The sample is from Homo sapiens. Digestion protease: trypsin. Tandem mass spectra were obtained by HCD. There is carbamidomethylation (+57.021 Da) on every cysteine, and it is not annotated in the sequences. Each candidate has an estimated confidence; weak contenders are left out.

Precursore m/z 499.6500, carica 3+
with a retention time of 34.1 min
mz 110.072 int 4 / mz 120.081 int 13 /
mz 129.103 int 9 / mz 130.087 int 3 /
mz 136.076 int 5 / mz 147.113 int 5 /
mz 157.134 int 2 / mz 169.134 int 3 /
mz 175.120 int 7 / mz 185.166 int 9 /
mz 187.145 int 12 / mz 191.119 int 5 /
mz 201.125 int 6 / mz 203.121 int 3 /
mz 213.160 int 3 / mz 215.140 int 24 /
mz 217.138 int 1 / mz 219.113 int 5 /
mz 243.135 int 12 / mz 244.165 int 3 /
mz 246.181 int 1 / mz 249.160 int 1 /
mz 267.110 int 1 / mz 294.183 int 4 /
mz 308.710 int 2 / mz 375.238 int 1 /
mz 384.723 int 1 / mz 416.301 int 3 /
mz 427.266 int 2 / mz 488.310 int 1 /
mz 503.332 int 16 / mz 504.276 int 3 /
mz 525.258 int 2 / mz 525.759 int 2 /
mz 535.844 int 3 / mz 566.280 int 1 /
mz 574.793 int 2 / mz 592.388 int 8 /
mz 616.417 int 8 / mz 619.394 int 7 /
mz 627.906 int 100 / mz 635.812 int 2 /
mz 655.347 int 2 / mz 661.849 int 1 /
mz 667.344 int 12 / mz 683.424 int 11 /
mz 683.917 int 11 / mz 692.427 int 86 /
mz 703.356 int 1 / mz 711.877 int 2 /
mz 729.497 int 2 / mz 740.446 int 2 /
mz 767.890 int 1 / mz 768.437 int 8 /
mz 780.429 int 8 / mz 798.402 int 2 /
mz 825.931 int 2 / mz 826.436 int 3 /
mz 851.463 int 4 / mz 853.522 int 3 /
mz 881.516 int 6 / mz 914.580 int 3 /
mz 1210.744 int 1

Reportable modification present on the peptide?
No modifications to list.

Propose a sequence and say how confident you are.
IEAIRGQILSKLR
ID confidence: confident
Not ruled out: none found

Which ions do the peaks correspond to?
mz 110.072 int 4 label unassigned / mz 120.081 int 13 label unassigned /
mz 129.103 int 9 label unassigned / mz 130.087 int 3 label unassigned /
mz 136.076 int 5 label unassigned / mz 147.113 int 5 label unassigned /
mz 157.134 int 2 label unassigned / mz 169.134 int 3 label unassigned /
mz 175.120 int 7 label y1 / mz 185.166 int 9 label unassigned /
mz 187.145 int 12 label unassigned / mz 191.119 int 5 label unassigned /
mz 201.125 int 6 label internal LS / mz 203.121 int 3 label unassigned /
mz 213.160 int 3 label unassigned / mz 215.140 int 24 label a2 /
mz 217.138 int 1 label unassigned / mz 219.113 int 5 label unassigned /
mz 243.135 int 12 label b2 / mz 244.165 int 3 label unassigned /
mz 246.181 int 1 label unassigned / mz 249.160 int 1 label unassigned /
mz 267.110 int 1 label unassigned / mz 294.183 int 4 label unassigned /
mz 308.710 int 2 label y5++ / mz 375.238 int 1 label unassigned /
mz 384.723 int 1 label b7++ / mz 416.301 int 3 label y3 /
mz 427.266 int 2 label unassigned / mz 488.310 int 1 label unassigned /
mz 503.332 int 16 label y4 / mz 504.276 int 3 label unassigned /
mz 525.258 int 2 label unassigned / mz 525.759 int 2 label unassigned /
mz 535.844 int 3 label y9++ / mz 566.280 int 1 label unassigned /
mz 574.793 int 2 label unassigned / mz 592.388 int 8 label y10++ /
mz 616.417 int 8 label y5 / mz 619.394 int 7 label y11-NH3++ /
mz 627.906 int 100 label y11++ / mz 635.812 int 2 label unassigned /
mz 655.347 int 2 label unassigned / mz 661.849 int 1 label unassigned /
mz 667.344 int 12 label unassigned / mz 683.424 int 11 label y12-H2O++ /
mz 683.917 int 11 label y12-NH3++ / mz 692.427 int 86 label y12++ /
mz 703.356 int 1 label unassigned / mz 711.877 int 2 label unassigned /
mz 729.497 int 2 label y6 / mz 740.446 int 2 label a7 /
mz 767.890 int 1 label unassigned / mz 768.437 int 8 label b7 /
mz 780.429 int 8 label unassigned / mz 798.402 int 2 label unassigned /
mz 825.931 int 2 label unassigned / mz 826.436 int 3 label unassigned /
mz 851.463 int 4 label unassigned / mz 853.522 int 3 label unassigned /
mz 881.516 int 6 label b8 / mz 914.580 int 3 label y8 /
mz 1210.744 int 1 label unassigned

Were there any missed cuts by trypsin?
Yes, 2; the enzyme did not cut after R5 and K11.